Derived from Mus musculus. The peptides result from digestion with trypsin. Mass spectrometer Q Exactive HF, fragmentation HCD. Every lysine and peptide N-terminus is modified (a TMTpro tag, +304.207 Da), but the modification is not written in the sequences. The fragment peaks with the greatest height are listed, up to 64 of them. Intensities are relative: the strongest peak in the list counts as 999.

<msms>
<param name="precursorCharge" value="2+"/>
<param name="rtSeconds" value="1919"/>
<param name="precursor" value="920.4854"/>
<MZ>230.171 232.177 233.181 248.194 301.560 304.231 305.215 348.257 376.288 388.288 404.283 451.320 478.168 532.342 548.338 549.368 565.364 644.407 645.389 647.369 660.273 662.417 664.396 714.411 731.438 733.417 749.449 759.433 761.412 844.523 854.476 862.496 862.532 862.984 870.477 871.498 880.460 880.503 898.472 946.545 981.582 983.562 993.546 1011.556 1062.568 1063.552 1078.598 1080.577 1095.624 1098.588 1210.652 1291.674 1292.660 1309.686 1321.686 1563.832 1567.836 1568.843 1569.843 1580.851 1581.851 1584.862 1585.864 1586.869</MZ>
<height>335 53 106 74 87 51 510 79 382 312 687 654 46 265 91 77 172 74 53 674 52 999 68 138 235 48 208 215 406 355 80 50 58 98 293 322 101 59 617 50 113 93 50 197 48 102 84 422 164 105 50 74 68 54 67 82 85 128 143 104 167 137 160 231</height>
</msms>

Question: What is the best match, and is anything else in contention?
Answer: VQDNHLS(ph)PNK
P(correct): 99%

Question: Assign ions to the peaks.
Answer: 305.215 (whole tag), 376.288 (a1), 404.283 (b1), 451.320 (y1), 532.342 (b2), 548.338 (y2-NH3), 565.364 (y2), 644.407 (y3-H2O), 645.389 (y3-NH3), 647.369 (b3), 662.417 (y3), 731.438 (y4-H3PO4), 733.417 (a4), 761.412 (b4), 844.523 (y5-H3PO4), 870.477 (a5), 871.498 (p-H3PO4^2+), 880.460 (b5-H2O), 898.472 (b5), 981.582 (y6-H3PO4), 983.562 (a6), 993.546 (b6-H2O), 1011.556 (b6), 1080.577 (b7-H3PO4), 1095.624 (y7-H3PO4), 1210.652 (y8-H3PO4), 1291.674 (b9-H3PO4)

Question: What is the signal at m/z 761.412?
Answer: Ion b4 is the peak at m/z 761.412: the first 4 residues (VQDN), charge 1+.

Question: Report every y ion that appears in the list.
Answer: y1, y2 and y3.

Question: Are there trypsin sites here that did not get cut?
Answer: There are none.